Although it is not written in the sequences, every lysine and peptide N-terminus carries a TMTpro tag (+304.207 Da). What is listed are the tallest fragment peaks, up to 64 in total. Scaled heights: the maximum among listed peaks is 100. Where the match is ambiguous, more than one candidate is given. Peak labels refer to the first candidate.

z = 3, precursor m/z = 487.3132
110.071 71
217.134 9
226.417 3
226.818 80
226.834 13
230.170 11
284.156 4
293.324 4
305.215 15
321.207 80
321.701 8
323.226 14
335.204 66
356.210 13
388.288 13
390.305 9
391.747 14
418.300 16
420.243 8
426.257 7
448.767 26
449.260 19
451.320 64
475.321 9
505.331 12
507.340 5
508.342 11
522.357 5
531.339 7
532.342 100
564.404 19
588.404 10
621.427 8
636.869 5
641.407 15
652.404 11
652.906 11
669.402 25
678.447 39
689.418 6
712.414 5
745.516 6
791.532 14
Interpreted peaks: b3 (532.342); immonium H (110.071); b4++ (335.204); y1 (451.320); y3 (678.447); b6++ (448.767); b4 (669.402); y2 (564.404); b1 (418.300); a4 (641.407); tag ion (305.215); y4 (791.532); b5++ (391.747); b2 (475.321); a1 (390.305)
Proposed sequence: LGGHLNIK
Probability correct: 99%
Other candidates: none in contention
Mods: only the fixed ones | Formula: C54[13C]14H116N14[15N]4O16 | Error: +0.7 ppm | Bonds covered: 7 of 7 | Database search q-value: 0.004 | Precursor neutral mass: 1458.918 Da | Order not fixed by the main ion series: none

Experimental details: Protease for the digest: trypsin. Analysis was carried out on Orbitrap Fusion Lumos.